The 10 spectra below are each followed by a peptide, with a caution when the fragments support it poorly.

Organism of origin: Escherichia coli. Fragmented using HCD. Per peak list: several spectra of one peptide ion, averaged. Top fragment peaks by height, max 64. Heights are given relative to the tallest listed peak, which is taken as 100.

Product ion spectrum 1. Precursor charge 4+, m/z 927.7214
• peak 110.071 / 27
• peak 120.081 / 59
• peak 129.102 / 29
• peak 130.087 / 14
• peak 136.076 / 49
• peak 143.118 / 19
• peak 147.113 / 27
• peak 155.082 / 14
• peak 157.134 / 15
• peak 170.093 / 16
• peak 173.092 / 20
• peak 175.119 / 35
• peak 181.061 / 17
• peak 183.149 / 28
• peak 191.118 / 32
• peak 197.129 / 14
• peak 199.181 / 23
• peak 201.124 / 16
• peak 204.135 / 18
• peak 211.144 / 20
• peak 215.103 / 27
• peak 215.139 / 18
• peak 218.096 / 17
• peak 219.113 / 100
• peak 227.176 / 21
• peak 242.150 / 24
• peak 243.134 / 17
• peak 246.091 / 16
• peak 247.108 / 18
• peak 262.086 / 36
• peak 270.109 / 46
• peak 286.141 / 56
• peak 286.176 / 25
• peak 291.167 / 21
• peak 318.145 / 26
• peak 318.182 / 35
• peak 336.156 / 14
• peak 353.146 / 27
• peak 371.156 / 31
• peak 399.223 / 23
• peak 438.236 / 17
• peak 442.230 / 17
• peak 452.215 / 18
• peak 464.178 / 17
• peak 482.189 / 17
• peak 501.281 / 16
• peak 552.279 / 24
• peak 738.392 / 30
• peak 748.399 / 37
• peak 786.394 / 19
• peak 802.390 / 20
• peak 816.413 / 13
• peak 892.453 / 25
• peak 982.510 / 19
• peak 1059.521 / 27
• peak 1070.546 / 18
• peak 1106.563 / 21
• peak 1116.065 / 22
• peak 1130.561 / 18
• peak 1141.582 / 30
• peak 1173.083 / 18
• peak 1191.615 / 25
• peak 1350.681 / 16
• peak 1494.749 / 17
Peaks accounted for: 147.113 -> y1; 204.135 -> y2; 291.167 -> y3; 438.236 -> y4; 552.279 -> y5; 748.399 -> y7; 892.453 -> y9; 1130.561 -> y11; 1494.749 -> y15; 816.413 -> y16++; 1059.521 -> y21++; 1116.065 -> y22++; 1350.681 -> y27++; 219.113 -> b2; 318.182 -> b3; 129.102 -> y1-H2O; 130.087 -> y1-NH3; 191.118 -> a2; 270.109 -> int PGD; 286.176 -> int TAL; 318.145 -> int YTA-H2O; 336.156 -> int YTA; 371.156 -> int PGDT; 110.071 -> imm H; 120.081 -> imm F; 136.076 -> imm Y
Candidate sequences:
* FAVYTALLEPGDTVLGMNLAHGGHLTHGSPVNFSGK (confidence 90%)
Modifications: none | Calculated monoisotopic mass: 3706.8566 Da | Share of listed intensity explained: 48% | Bond coverage: 15 of 35 | Residues the ladder does not order: F1-A2, Y4-E9, P10-V14, G16-A20, G22-L25, T26-H27, G28-S29, P30-V31

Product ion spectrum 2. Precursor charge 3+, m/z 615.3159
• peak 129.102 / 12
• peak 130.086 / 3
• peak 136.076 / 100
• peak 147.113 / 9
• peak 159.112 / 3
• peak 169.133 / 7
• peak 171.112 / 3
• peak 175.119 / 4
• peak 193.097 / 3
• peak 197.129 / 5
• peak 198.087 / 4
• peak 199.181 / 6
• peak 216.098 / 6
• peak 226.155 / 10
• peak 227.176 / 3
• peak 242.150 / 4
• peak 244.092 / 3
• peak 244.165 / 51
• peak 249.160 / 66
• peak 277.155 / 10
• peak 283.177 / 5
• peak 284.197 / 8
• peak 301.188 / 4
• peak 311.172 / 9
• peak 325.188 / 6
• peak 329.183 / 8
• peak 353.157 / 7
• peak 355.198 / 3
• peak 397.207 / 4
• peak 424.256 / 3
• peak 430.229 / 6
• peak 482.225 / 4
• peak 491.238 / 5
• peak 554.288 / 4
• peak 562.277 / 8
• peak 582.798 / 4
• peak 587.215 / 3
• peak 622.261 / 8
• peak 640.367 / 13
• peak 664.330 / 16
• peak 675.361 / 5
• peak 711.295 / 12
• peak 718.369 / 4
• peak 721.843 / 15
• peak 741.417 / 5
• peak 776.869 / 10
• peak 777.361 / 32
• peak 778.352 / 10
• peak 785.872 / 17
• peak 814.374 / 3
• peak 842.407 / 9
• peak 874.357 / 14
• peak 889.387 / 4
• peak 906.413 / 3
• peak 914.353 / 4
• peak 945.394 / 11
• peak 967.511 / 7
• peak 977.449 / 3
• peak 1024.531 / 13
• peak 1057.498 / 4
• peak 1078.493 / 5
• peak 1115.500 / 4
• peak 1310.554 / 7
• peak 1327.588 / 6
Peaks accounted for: 147.113 -> y1; 622.261 -> y5; 778.352 -> y7; 906.413 -> y8; 977.449 -> y9; 1078.493 -> y10; 216.098 -> b3; 329.183 -> b4; 129.102 -> y1-H2O; 130.086 -> y1-NH3; 889.387 -> y8-NH3; 198.087 -> b3-H2O; 311.172 -> b4-H2O; 424.256 -> b5-H2O; 301.188 -> a4
Candidate sequences:
* GGTLIPVQTAQGVSNNC[+57.0215]K (confidence 90%)
Modifications: carbamidomethylation on C17 | Calculated monoisotopic mass: 1842.9258 Da | Share of listed intensity explained: 14% | Bond coverage: 8 of 17 | Residues the ladder does not order: G1-T3, I5-Q8, G12-V13, S14-C17

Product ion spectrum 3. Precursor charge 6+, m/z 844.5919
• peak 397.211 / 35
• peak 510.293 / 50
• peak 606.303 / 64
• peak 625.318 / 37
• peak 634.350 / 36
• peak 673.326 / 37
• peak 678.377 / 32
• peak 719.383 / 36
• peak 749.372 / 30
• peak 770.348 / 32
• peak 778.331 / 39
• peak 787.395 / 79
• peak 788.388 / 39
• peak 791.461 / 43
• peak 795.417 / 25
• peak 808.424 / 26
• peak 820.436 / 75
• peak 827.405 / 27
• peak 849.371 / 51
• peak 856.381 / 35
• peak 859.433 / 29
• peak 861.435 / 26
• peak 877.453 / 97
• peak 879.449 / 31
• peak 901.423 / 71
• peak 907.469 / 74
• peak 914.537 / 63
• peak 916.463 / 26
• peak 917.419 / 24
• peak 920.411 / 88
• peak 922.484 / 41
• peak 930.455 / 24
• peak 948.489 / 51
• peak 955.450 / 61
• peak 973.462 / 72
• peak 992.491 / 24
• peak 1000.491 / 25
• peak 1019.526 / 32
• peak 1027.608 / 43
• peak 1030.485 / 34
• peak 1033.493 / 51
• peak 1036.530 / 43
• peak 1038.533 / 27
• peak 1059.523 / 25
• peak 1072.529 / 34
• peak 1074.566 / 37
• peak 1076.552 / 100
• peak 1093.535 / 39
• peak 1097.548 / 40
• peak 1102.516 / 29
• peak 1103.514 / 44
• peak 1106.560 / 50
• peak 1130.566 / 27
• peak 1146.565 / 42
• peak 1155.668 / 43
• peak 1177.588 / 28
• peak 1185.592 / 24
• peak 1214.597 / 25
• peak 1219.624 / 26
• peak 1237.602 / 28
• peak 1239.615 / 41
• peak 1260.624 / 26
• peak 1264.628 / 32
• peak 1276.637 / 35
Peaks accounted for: 778.331 -> y7; 849.371 -> y8; 920.411 -> y9; 1033.493 -> y10; 1146.565 -> y11; 1059.523 -> y30+++; 673.326 -> b6; 901.423 -> b8; 1000.491 -> b9
Candidate sequences:
* FEPEAVIDVATLTGAC[+57.0215]VIALGHHITGLM[+15.9949]ANHNPLAHELIAASEQSGDR (confidence 60%)

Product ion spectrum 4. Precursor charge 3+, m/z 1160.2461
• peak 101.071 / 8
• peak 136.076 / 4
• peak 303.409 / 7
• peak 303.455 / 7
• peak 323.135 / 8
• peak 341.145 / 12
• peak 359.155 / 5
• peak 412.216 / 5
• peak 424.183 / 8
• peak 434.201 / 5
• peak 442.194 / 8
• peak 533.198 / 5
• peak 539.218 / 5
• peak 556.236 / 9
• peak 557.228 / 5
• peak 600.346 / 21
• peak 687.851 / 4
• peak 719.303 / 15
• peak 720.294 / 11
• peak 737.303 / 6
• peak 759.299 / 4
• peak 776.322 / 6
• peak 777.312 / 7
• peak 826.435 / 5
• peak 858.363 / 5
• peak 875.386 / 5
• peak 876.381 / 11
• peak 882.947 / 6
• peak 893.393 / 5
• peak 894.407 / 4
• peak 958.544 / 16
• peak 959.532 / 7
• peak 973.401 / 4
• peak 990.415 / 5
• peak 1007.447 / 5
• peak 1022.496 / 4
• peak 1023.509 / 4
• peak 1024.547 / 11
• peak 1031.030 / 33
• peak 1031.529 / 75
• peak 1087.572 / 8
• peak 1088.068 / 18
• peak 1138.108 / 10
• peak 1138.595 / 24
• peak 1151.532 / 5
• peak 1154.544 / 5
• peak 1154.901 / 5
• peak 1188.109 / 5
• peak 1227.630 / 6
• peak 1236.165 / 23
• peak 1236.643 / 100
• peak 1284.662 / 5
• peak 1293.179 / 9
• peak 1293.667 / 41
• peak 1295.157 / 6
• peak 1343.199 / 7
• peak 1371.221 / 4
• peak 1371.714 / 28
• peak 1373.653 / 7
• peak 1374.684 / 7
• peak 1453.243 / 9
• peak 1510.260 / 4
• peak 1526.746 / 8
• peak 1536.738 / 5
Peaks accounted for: 600.346 -> y6; 1024.547 -> y10; 1236.643 -> y12; 1373.653 -> y13; 1536.738 -> y14; 882.947 -> y16++; 1031.529 -> y19++; 1088.068 -> y20++; 1138.595 -> y21++; 1188.109 -> y22++; 1293.667 -> y24++; 1343.199 -> y25++; 1453.243 -> y27++; 1510.260 -> y28++; 359.155 -> b3; 737.303 -> b6; 893.393 -> b8; 1007.447 -> b9; 1371.714 -> b25++; 1022.496 -> y19-H2O++; 1227.630 -> y23-H2O++; 1284.662 -> y24-H2O++; 341.145 -> b3-H2O; 442.194 -> b4-H2O; 556.236 -> b5-H2O; 557.228 -> b5-NH3; 719.303 -> b6-H2O; 720.294 -> b6-NH3; 776.322 -> b7-H2O; 777.312 -> b7-NH3; 875.386 -> b8-H2O; 876.381 -> b8-NH3; 990.415 -> b9-NH3; 1154.544 -> precursor-NH3+++; 412.216 -> int NPVT; 434.201 -> int NYGV; 101.071 -> imm Q; 136.076 -> imm Y; 894.407 -> b8 M+1
Candidate sequences:
* ETQTNYGVNPVTLPTVN[+0.9840]IYHPDSSIHPGGLTR (confidence 85%)
* ETQTNYGVN[+0.9840]PVTLPTVNIYHPDSSIHPGGLTR (confidence 10%)
Same sequence; the site is what is uncertain.
Modifications: deamidation on N17 | Calculated monoisotopic mass: 3477.7165 Da | Share of listed intensity explained: 72% | Bond coverage: 18 of 31 | Residues the ladder does not order: E1-Q3, P14-V16, N17-I18, P21-D22, S23-I25, P27-R32

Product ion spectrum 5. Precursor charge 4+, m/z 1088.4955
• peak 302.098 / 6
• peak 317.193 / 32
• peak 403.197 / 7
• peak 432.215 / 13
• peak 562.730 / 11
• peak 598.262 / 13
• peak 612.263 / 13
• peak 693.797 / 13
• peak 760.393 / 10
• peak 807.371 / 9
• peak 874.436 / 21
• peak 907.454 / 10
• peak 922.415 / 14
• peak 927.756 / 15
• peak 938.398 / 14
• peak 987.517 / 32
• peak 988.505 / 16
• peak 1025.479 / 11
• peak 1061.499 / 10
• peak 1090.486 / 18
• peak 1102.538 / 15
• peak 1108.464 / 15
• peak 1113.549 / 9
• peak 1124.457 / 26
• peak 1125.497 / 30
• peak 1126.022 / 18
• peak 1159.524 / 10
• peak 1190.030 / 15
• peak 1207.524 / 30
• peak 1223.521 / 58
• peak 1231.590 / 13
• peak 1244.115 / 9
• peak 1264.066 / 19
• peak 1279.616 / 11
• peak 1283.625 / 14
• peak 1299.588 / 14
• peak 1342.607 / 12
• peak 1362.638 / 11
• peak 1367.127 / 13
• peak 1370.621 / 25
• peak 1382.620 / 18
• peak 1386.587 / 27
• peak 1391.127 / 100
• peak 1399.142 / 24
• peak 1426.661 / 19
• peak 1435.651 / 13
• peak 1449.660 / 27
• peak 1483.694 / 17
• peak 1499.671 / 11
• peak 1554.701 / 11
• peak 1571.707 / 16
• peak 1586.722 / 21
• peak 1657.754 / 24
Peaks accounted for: 317.193 -> y3; 760.393 -> y7; 874.436 -> y8; 987.517 -> y9; 1102.538 -> y10; 1231.590 -> y11; 1362.638 -> y12; 1449.660 -> y13; 1586.722 -> y14; 1657.754 -> y15; 1061.499 -> y19++; 1190.030 -> y22++; 1342.607 -> y25++; 1391.127 -> y26++; 927.756 -> y26+++; 1426.661 -> y27++; 938.398 -> b7; 1124.457 -> b9; 562.730 -> b9++; 1223.521 -> b10; 612.263 -> b10++; 1386.587 -> b11; 693.797 -> b11++; 1499.671 -> b12; 1382.620 -> y26-NH3++; 1159.524 -> b10-CH4SO; 1435.651 -> b12-CH4SO; 302.098 -> int DEG; 403.197 -> int PSAF; 988.505 -> y9 M+1
Candidate sequences:
* FFHMM[+15.9949]LDEGVYLAPSAFEAGFMSVAHSMEDINNTIDAAR (confidence 50%)
* FFHM[+15.9949]MLDEGVYLAPSAFEAGFMSVAHSMEDINNTIDAAR (confidence 50%)
Same sequence; the site is what is uncertain.

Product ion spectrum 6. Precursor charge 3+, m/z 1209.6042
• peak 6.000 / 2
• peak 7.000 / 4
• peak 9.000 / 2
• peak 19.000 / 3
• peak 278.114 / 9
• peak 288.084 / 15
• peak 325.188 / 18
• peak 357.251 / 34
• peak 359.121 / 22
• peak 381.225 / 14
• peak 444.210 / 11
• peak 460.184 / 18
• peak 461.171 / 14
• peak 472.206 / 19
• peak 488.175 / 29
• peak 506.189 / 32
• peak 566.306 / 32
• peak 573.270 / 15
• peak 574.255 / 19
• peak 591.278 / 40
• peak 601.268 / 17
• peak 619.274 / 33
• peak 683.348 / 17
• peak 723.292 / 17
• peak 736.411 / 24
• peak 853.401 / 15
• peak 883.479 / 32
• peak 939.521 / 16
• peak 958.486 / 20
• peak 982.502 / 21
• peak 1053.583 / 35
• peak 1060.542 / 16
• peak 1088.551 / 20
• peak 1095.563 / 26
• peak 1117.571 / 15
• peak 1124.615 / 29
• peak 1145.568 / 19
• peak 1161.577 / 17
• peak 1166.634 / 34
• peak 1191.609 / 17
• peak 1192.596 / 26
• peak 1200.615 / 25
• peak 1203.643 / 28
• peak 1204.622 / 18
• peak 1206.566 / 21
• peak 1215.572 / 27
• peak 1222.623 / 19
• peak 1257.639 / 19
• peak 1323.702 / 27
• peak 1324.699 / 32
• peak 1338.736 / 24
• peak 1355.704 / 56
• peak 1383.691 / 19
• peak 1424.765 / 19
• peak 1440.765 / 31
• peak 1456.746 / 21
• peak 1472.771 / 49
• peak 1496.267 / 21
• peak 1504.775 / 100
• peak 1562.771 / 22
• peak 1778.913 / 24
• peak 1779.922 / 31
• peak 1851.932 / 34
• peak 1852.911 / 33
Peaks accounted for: 381.225 -> y3; 566.306 -> y5; 736.411 -> y7; 883.479 -> y8; 1053.583 -> y10; 1124.615 -> y11; 1338.736 -> y13; 1257.639 -> y24++; 1355.704 -> y26++; 1504.775 -> y29++; 506.189 -> b5; 619.274 -> b6; 1779.922 -> y17-CH4SO; 1323.702 -> y26-CH4SO++; 1472.771 -> y29-CH4SO++; 1496.267 -> y29-NH3++; 488.175 -> b5-H2O; 601.268 -> b6-H2O; 591.278 -> a6; 288.084 -> int GDD; 359.121 -> int AGDD
Candidate sequences:
* FAGDDLPSNPVAC[+57.0215]ALAIADKM[+15.9949]DTLAGIFGIGQHPK (confidence 90%)
Modifications: carbamidomethylation on C13 and oxidation on M21 | Calculated monoisotopic mass: 3625.7909 Da | Share of listed intensity explained: 45% | Bond coverage: 11 of 34 | Residues the ladder does not order: F1-D5, P7-N9, P10-V11, A12-D22, T23-L24, G26-I27, G29-I30, G31-Q32, H33-K35

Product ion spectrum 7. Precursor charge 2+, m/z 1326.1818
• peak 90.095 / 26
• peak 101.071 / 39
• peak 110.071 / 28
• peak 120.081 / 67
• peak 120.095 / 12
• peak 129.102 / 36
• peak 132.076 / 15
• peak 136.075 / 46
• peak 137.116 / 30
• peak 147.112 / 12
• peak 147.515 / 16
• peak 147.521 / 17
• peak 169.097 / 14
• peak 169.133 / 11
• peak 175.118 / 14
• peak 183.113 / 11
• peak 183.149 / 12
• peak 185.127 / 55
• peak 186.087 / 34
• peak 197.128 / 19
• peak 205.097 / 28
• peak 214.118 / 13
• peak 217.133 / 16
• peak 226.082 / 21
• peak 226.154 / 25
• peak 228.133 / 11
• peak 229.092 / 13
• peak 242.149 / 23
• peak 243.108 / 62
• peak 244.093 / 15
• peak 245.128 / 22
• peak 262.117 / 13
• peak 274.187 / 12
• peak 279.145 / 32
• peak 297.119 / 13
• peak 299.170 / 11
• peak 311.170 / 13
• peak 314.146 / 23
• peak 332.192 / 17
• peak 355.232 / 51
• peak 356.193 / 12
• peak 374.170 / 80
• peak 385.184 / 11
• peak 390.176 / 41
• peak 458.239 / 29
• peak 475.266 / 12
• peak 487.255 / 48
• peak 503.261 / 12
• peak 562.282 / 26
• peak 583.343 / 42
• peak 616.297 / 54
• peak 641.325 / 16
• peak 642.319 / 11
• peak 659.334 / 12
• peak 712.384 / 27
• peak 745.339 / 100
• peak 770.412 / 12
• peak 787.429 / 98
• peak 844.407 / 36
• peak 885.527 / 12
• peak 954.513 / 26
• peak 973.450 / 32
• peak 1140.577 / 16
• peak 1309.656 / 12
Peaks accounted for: 147.112 -> y1; 332.192 -> y3; 562.282 -> y5; 787.429 -> y7; 205.097 -> b2; 262.117 -> b3; 390.176 -> b4; 503.261 -> b5; 129.102 -> y1-H2O; 475.266 -> a5; 243.108 -> int GGQ; 299.170 -> int GQI; 355.232 -> int QIL; 356.193 -> int GGQI; 641.325 -> int PKTEGQ; 101.071 -> imm Q; 120.081 -> imm F; 136.075 -> imm Y; 642.319 -> int PKTEGQ M+1
Candidate sequences:
* FGGQILDTVDIENYISVPKTEGQK (confidence 90%)
Modifications: none | Calculated monoisotopic mass: 2650.3490 Da | Share of listed intensity explained: 35% | Bond coverage: 8 of 23 | Residues the ladder does not order: F1-G2, L6-V17, P18-K19, T20-E21, G22-Q23

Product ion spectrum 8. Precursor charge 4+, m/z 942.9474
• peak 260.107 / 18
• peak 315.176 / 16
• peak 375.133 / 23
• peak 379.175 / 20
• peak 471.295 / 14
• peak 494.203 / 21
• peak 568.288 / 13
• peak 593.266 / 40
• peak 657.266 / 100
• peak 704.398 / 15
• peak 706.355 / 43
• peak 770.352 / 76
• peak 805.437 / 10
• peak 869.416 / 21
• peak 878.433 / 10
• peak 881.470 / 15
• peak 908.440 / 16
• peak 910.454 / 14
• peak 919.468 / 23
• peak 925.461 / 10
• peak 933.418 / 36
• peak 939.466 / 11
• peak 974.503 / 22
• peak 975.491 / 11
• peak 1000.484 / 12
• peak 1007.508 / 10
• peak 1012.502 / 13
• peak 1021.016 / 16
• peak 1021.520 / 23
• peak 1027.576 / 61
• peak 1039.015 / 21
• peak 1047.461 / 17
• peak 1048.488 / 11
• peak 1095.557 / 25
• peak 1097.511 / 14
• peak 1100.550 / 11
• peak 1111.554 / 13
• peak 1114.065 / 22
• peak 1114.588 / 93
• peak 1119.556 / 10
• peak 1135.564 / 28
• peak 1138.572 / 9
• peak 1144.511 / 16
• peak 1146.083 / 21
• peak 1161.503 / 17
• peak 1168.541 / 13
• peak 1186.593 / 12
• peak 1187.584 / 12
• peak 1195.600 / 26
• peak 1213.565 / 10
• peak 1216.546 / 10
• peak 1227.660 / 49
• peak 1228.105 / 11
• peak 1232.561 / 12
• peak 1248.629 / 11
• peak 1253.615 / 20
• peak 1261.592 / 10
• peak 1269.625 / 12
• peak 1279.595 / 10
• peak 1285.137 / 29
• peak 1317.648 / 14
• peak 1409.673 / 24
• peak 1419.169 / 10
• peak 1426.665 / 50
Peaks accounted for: 379.175 -> y3; 494.203 -> y4; 657.266 -> y5; 770.352 -> y6; 933.418 -> y7; 1047.461 -> y8; 1161.503 -> y9; 1232.561 -> y10; 704.398 -> b6; 805.437 -> b7; 1135.564 -> b10; 568.288 -> b10++; 1248.629 -> b11; 1021.016 -> b18++; 1114.065 -> b19++; 1195.600 -> b20++; 1000.484 -> b25+++; 315.176 -> y3-CH4SO; 593.266 -> y5-CH4SO; 706.355 -> y6-CH4SO; 869.416 -> y7-CH4SO; 1097.511 -> y9-CH4SO; 1168.541 -> y10-CH4SO; 1012.502 -> b18-NH3++; 1186.593 -> b20-H2O++; 1409.673 -> b24-H2O++; 1021.520 -> b18++ M+1
Candidate sequences:
* FSIDKLTNTDLSFGPFKEWYFANNYIYDM[+15.9949]GR (confidence 99%)
Modifications: oxidation on M29 | Calculated monoisotopic mass: 3767.7606 Da | Share of listed intensity explained: 48% | Bond coverage: 15 of 30 | Residues the ladder does not order: F1-L6, N8-D10, S12-E18, M29-R31

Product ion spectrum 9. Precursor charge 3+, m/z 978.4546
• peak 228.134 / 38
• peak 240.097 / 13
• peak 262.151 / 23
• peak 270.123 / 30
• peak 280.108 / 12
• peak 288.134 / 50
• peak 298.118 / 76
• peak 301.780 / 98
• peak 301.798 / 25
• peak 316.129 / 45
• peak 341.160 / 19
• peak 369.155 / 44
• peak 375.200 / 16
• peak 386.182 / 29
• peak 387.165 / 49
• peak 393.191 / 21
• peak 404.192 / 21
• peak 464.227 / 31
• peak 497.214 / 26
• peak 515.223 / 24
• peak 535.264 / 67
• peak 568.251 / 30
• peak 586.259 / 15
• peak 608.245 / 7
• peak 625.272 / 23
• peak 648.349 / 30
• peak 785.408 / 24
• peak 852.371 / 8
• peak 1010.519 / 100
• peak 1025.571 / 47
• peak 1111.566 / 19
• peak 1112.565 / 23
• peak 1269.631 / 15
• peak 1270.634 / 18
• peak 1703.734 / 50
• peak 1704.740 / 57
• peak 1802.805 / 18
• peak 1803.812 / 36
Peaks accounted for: 262.151 -> y2; 393.191 -> y3; 464.227 -> y4; 535.264 -> y5; 648.349 -> y6; 785.408 -> y7; 1010.519 -> y9; 1111.566 -> y10; 1269.631 -> y12; 1703.734 -> y16; 852.371 -> y16++; 1802.805 -> y17; 316.129 -> b2; 387.165 -> b3; 515.223 -> b4; 586.259 -> b5; 298.118 -> b2-H2O; 369.155 -> b3-H2O; 497.214 -> b4-H2O; 568.251 -> b5-H2O; 625.272 -> b6-H2O; 288.134 -> a2; 386.182 -> int WAQ; 404.192 -> int QAGF; 1112.565 -> y10 M+1; 1270.634 -> y12 M+1; 1704.740 -> y16 M+1; 1803.812 -> y17 M+1
Candidate sequences:
* EWAQAGFLN[+0.9840]IVGGC[+57.0215]C[+57.0215]GTTPQHIAAMSR (confidence 99%)
Modifications: deamidation on N9, carbamidomethylation on C14 and carbamidomethylation on C15 | Calculated monoisotopic mass: 2932.3419 Da | Share of listed intensity explained: 76% | Bond coverage: 15 of 26 | Residues the ladder does not order: E1-W2, G6-I10, G12-C15, G16-T17, P19-Q20, S26-R27

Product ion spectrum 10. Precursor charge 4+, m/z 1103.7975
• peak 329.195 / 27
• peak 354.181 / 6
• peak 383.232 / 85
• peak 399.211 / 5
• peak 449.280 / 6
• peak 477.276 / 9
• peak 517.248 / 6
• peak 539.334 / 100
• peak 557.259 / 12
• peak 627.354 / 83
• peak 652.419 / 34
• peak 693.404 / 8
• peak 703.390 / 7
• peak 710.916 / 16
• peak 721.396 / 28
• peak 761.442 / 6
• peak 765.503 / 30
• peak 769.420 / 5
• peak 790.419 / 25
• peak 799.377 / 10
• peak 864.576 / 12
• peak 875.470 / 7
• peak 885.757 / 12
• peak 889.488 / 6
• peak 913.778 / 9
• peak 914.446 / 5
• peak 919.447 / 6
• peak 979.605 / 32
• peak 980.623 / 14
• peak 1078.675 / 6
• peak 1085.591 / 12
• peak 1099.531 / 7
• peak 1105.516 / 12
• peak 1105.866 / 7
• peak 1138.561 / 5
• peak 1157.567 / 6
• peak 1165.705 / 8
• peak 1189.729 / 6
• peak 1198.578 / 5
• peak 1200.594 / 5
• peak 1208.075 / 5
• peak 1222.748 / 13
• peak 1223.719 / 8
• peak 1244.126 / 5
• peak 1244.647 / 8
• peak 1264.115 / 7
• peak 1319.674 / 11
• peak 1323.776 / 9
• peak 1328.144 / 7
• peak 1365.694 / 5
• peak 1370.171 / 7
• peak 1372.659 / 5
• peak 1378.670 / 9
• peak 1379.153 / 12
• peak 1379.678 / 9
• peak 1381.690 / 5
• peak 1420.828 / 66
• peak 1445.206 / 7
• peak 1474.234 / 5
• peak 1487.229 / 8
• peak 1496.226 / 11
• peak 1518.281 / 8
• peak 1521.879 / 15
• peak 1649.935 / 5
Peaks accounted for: 329.195 -> y3; 539.334 -> y5; 652.419 -> y6; 765.503 -> y7; 864.576 -> y8; 979.605 -> y9; 1078.675 -> y10; 1165.705 -> y11; 1323.776 -> y13; 1420.828 -> y14; 710.916 -> y14++; 1521.879 -> y15; 761.442 -> y15++; 1649.935 -> y16; 517.248 -> b5; 354.181 -> int PNAA; 557.259 -> int PTGSVD; 980.623 -> y9 M+1
Candidate sequences:
* FSPNAAN[+0.9840]SDFTATN[+0.9840]IHVTSHGTEFTLQTPTGSVDVLLPLPGR (confidence 70%)
* FSPN[+0.9840]AAN[+0.9840]SDFTATNIHVTSHGTEFTLQTPTGSVDVLLPLPGR (confidence 10%)
* FSPN[+0.9840]AANSDFTATN[+0.9840]IHVTSHGTEFTLQTPTGSVDVLLPLPGR (confidence 10%)
Same sequence; the site is what is uncertain.